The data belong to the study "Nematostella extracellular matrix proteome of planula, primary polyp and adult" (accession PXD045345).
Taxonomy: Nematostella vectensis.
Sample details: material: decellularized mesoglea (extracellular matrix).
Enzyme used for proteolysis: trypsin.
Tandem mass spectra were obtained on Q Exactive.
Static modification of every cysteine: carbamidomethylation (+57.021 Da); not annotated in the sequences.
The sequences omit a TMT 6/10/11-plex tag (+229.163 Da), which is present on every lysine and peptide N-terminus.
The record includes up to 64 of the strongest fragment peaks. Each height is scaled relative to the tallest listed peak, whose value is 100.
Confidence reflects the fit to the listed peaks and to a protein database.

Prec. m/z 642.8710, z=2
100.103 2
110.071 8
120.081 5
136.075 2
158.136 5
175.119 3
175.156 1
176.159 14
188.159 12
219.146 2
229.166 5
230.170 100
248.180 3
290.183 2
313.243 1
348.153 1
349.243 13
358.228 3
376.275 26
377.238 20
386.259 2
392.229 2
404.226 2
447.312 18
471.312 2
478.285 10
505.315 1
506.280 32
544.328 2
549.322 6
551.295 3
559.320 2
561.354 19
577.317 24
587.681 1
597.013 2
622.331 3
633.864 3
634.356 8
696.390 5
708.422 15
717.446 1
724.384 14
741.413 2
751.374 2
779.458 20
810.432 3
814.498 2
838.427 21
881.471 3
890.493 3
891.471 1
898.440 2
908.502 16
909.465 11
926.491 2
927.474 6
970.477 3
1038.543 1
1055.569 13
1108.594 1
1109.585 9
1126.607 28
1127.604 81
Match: FEAFNAK
Confidence in the match: 0.99
Mods: only the fixed ones; Precursor mass error: -0.4 ppm; Share of listed intensity explained: 62%; Backbone bonds with an ion: 6 of 6; Neutral mass: 1283.727 Da; Order taken from the database: none
Fragment assignments:
100.103 2 n/a
110.071 8 n/a
120.081 5 imm F
136.075 2 n/a
158.136 5 n/a
175.119 3 n/a
175.156 1 n/a
176.159 14 n/a
188.159 12 n/a
219.146 2 n/a
229.166 5 n/a
230.170 100 tag ion
248.180 3 n/a
290.183 2 n/a
313.243 1 n/a
348.153 1 internal EAF
349.243 13 a1
358.228 3 n/a
376.275 26 y1
377.238 20 b1
386.259 2 n/a
392.229 2 n/a
404.226 2 n/a
447.312 18 y2
471.312 2 n/a
478.285 10 a2
505.315 1 n/a
506.280 32 b2
544.328 2 y3-NH3
549.322 6 a3
551.295 3 n/a
559.320 2 n/a
561.354 19 y3
577.317 24 b3
587.681 1 n/a
597.013 2 n/a
622.331 3 n/a
633.864 3 parent-H2O++
634.356 8 parent-NH3++
696.390 5 a4
708.422 15 y4
717.446 1 n/a
724.384 14 b4
741.413 2 n/a
751.374 2 n/a
779.458 20 y5
810.432 3 a5
814.498 2 n/a
838.427 21 b5
881.471 3 a6
890.493 3 y6-H2O
891.471 1 n/a
898.440 2 n/a
908.502 16 y6
909.465 11 b6
926.491 2 n/a
927.474 6 n/a
970.477 3 n/a
1038.543 1 n/a
1055.569 13 n/a
1108.594 1 n/a
1109.585 9 n/a
1126.607 28 n/a
1127.604 81 n/a